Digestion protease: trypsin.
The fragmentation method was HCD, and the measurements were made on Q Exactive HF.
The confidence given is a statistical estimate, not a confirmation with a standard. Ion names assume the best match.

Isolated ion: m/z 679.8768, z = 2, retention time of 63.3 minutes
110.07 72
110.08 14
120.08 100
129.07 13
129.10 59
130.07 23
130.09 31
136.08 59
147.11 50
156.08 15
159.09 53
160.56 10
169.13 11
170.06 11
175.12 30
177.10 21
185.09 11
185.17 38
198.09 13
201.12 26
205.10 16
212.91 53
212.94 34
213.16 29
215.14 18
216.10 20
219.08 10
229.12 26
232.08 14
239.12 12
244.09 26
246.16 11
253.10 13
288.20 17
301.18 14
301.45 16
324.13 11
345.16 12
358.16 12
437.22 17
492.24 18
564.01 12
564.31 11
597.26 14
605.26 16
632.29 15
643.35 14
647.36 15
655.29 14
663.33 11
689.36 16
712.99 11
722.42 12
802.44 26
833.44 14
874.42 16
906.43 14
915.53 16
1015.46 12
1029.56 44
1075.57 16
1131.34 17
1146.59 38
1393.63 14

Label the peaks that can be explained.
  185.17 a2
  1146.59 y10
  175.12 y1
  213.16 b2
  802.44 y7
  915.53 y8
  689.36 y6
  246.16 y2

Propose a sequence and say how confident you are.
* LVAC(cam)LLNISEAR, 99%